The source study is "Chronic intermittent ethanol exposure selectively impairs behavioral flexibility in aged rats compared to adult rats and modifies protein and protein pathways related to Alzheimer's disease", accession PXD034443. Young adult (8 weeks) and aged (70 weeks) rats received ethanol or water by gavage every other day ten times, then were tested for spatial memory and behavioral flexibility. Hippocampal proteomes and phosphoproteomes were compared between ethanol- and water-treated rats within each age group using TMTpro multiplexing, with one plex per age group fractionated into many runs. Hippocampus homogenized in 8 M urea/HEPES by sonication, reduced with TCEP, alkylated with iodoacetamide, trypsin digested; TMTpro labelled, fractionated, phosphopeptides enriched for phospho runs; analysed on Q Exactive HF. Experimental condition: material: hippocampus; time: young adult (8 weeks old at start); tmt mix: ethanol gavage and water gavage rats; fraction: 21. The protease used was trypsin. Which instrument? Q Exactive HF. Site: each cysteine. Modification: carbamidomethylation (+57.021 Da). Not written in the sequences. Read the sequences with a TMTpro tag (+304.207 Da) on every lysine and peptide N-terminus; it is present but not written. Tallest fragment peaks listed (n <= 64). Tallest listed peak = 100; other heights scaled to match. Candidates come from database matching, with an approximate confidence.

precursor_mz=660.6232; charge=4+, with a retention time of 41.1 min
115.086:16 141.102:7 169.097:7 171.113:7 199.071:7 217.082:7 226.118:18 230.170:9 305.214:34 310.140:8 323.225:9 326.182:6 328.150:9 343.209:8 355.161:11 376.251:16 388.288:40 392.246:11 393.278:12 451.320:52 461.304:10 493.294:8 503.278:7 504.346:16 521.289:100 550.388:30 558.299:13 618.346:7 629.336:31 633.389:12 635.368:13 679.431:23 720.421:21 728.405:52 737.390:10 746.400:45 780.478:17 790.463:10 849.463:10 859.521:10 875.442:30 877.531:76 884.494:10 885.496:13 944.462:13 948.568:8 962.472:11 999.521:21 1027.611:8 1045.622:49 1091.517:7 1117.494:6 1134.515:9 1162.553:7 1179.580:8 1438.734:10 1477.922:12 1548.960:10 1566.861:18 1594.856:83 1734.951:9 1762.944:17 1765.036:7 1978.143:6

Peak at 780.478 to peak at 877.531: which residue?
Here the gap is 97.053, a match for proline (P) with its residue mass of 97.053.

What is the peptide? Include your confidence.
SEPQESEAKPAPTEVK, almost certain, 99%

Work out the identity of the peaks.
- 451.320: y1
- 550.388: y2
- 679.431: y3
- 780.478: y4
- 877.531: y5
- 948.568: y6
- 1045.622: y7
- 1477.922: y8
- 1548.960: y9
- 1765.036: y11
- 392.246: b1
- 521.289: b2
- 618.346: b3
- 746.400: b4
- 875.442: b5
- 962.472: b6
- 1091.517: b7
- 1162.553: b8
- 1594.856: b9
- 1762.944: b11
- 859.521: y5-H2O
- 1027.611: y7-H2O
- 503.278: b2-H2O
- 944.462: b6-H2O
- 493.294: a2
- 1566.861: a9
- 1734.951: a11
- 141.102: internal PA-CO
- 169.097: internal PA
- 199.071: internal ES-H2O
- 217.082: internal ES
- 226.118: internal PQ
- 310.140: internal PTE-H2O
- 328.150: internal PTE
- 355.161: internal EPQ
- 504.346: internal AK
- 633.389: internal EAK
- 720.421: internal SEAK
- 305.214: intact tag